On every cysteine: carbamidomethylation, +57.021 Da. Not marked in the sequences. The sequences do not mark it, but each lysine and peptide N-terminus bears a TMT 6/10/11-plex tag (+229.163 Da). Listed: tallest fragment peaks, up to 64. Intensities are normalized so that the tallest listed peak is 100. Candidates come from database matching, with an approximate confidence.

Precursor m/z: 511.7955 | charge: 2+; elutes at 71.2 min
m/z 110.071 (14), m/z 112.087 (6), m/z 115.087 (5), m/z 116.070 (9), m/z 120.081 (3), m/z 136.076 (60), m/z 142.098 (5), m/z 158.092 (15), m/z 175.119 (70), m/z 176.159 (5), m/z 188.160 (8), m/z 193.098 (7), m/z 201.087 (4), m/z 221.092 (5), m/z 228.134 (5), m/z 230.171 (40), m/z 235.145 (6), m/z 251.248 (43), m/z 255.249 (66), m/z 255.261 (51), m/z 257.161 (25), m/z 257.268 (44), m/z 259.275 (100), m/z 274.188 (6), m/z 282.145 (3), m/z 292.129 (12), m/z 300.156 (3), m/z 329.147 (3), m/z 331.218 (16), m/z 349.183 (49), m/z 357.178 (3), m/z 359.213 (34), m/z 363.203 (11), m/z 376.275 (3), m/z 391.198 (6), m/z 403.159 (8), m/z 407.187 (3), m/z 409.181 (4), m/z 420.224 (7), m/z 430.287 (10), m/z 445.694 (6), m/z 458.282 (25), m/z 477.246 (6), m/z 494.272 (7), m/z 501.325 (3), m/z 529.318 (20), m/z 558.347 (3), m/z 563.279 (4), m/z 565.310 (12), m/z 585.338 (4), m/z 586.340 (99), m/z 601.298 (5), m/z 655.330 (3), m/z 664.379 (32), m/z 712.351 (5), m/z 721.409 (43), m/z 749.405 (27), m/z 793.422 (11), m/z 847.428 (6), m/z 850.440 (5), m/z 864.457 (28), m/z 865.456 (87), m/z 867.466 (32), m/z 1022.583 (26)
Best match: EVAGYVR
Est. probability: 99%
Modified residues: only the fixed ones | Elemental formula: C43[13C]4H76N11[15N]O13 | Precursor mass error: +0.5 ppm | Explained intensity: 48% | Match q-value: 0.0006 | Protein: Vitellogenic carboxypeptidase-like protein (MGAL_10B061848, A0A8B6DLG6) | Protein positions: 429-435 | Neutral mass: 1021.576 Da | Order not shown by the fragments: none
Annotation:
m/z 110.071 (14) <unassigned>, m/z 112.087 (6) <immonium R-NH3>, m/z 115.087 (5) <unassigned>, m/z 116.070 (9) <unassigned>, m/z 120.081 (3) <unassigned>, m/z 136.076 (60) <immonium Y>, m/z 142.098 (5) <unassigned>, m/z 158.092 (15) <y(1)-NH3>, m/z 175.119 (70) <y(1)>, m/z 176.159 (5) <unassigned>, m/z 188.160 (8) <unassigned>, m/z 193.098 (7) <unassigned>, m/z 201.087 (4) <unassigned>, m/z 221.092 (5) <unassigned>, m/z 228.134 (5) <int VAG>, m/z 230.171 (40) <cleaved tag>, m/z 235.145 (6) <unassigned>, m/z 251.248 (43) <unassigned>, m/z 255.249 (66) <unassigned>, m/z 255.261 (51) <unassigned>, m/z 257.161 (25) <y(2)-NH3>, m/z 257.268 (44) <unassigned>, m/z 259.275 (100) <unassigned>, m/z 274.188 (6) <y(2)>, m/z 282.145 (3) <unassigned>, m/z 292.129 (12) <int AGY>, m/z 300.156 (3) <unassigned>, m/z 329.147 (3) <unassigned>, m/z 331.218 (16) <a(1)>, m/z 349.183 (49) <unassigned>, m/z 357.178 (3) <unassigned>, m/z 359.213 (34) <b(1)>, m/z 363.203 (11) <unassigned>, m/z 376.275 (3) <unassigned>, m/z 391.198 (6) <int VAGY>, m/z 403.159 (8) <unassigned>, m/z 407.187 (3) <unassigned>, m/z 409.181 (4) <unassigned>, m/z 420.224 (7) <y(3)-NH3>, m/z 430.287 (10) <a(2)>, m/z 445.694 (6) <unassigned>, m/z 458.282 (25) <b(2)>, m/z 477.246 (6) <y(4)-NH3>, m/z 494.272 (7) <y(4)>, m/z 501.325 (3) <a(3)>, m/z 529.318 (20) <b(3)>, m/z 558.347 (3) <a(4)>, m/z 563.279 (4) <unassigned>, m/z 565.310 (12) <y(5)>, m/z 585.338 (4) <unassigned>, m/z 586.340 (99) <b(4)>, m/z 601.298 (5) <unassigned>, m/z 655.330 (3) <unassigned>, m/z 664.379 (32) <y(6)>, m/z 712.351 (5) <unassigned>, m/z 721.409 (43) <a(5)>, m/z 749.405 (27) <b(5)>, m/z 793.422 (11) <unassigned>, m/z 847.428 (6) <unassigned>, m/z 850.440 (5) <unassigned>, m/z 864.457 (28) <unassigned>, m/z 865.456 (87) <unassigned>, m/z 867.466 (32) <unassigned>, m/z 1022.583 (26) <p>

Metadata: The analysed material came from Mytilus galloprovincialis. Sample conditions: material: oocytes; multiplexed conditions: seawater control, DMSO 1.5 M, ethylene glycol 1.5 M, each cryoprotectant with flash freezing or monitored slow freezing; fraction: 2. Digest: trypsin. Recorded on LTQ Orbitrap Elite.